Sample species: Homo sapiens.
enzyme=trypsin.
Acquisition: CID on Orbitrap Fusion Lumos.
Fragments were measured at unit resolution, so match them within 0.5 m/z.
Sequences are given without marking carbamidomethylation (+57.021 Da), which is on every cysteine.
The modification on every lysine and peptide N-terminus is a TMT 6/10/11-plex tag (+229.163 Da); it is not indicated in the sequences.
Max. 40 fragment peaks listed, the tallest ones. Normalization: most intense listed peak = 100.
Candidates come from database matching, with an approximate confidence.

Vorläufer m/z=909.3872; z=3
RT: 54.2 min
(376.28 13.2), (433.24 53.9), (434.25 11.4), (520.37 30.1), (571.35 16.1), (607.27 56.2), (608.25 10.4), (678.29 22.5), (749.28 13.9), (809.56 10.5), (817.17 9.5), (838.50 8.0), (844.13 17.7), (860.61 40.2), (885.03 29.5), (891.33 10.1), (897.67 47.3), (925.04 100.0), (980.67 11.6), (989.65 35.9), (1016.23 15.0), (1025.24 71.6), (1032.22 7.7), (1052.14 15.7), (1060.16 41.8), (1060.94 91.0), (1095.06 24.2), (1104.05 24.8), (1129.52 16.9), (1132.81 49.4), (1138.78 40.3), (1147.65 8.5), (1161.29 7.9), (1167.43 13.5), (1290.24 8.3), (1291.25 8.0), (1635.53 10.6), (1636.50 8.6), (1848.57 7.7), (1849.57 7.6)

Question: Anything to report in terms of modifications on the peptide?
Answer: Yes. To report: phosphorylation on S3.

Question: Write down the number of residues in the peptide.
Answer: Peptide length = 20 residues.

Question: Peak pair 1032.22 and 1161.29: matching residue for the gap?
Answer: The difference is 129.07, which corresponds to glutamate (E), residue mass 129.04.

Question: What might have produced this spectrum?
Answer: FDS[+79.9663]DEEEEDTENVEAASSGK
Match probability: 0.98

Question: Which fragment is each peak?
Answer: y1 376.28, y2 433.24, y3 520.37, y4 607.27, y5 678.29, y6 749.28, b6 1032.22, b7 1161.29, b8 1290.24, b11 1635.53, b13 1848.57, b13^2+ 925.04, b14^2+ 989.65, b15^2+ 1025.24, b16^2+ 1060.16, b17^2+ 1104.05, b18^2+ 1147.65, b11-H2O^2+ 809.56, b17-H2O^2+ 1095.06, b15-H2O^2+ or b15-NH3^2+ 1016.23, y2 iso1 434.25, y4 iso1 608.25, b8 iso1 1291.25, b11 iso1 1636.50, b13 iso1 1849.57

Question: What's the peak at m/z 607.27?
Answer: For m/z 607.27, the assignment is y4: the last 4 residues (SSGK), charge 1+.